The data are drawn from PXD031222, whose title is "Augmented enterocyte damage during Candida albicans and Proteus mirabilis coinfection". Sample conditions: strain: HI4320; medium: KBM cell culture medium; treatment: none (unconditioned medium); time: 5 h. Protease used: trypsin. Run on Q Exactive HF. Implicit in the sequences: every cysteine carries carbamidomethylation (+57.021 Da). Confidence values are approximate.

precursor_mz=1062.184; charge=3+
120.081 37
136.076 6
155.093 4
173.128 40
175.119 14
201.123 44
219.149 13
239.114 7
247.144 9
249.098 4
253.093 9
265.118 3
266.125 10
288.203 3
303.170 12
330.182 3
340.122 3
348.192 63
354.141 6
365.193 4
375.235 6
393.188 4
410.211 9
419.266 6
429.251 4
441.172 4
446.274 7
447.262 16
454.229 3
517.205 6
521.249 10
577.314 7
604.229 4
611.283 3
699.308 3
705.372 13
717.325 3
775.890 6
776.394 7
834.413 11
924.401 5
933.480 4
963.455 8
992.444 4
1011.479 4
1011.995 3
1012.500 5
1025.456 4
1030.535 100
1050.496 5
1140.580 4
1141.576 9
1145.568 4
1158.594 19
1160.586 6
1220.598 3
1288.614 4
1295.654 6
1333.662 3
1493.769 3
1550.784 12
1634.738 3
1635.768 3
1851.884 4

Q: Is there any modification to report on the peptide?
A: Negative.

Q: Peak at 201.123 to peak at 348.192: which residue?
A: A gap of 147.069 fits phenylalanine (F), residue mass 147.068.

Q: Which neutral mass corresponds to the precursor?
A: The m/z less the proton mass (1.00728), all multiplied by 3, is 3183.530 Da.

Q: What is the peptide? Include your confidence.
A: {"SIFVYTHDSIGLGEDGPTHQPVEQMASLR": "almost certain, 99%"}

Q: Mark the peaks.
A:
120.081: imm. F
136.076: imm. Y
173.128: a2+
175.119: y1+
201.123: b2+
219.149: internal FV-CO
239.114: internal TH
247.144: internal FV
253.093: internal HD
265.118: internal YT
266.125: internal HQ
288.203: y2+
330.182: b3-H2O+
348.192: b3+
354.141: internal THD
375.235: y3+
393.188: internal GPTH
419.266: a4+
429.251: b4-H2O+
441.172: internal THDS
446.274: y4+
447.262: b4+
454.229: internal QPVE
517.205: internal YTHD
577.314: y5+
705.372: y6+
775.890: y14++
776.394: y14++ M+1
834.413: y7+
933.480: y8+
963.455: b8+
1011.479: y19++
1030.535: y9+
1050.496: b9+
1140.580: y10-H2O+
1141.576: y10-NH3+
1145.568: b10-H2O+
1158.594: y10+
1220.598: b11+
1295.654: y11+
1333.662: b12+
1493.769: y13+
1550.784: y14+
1851.884: y17+

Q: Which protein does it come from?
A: Transketolase (tktA, B4EUH6, Proteus mirabilis), residues 455 to 483.

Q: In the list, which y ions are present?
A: y1, y2, y3, y4, y5, y6, y7, y8, y9, y10, y11, y13, y14, y17 and y19.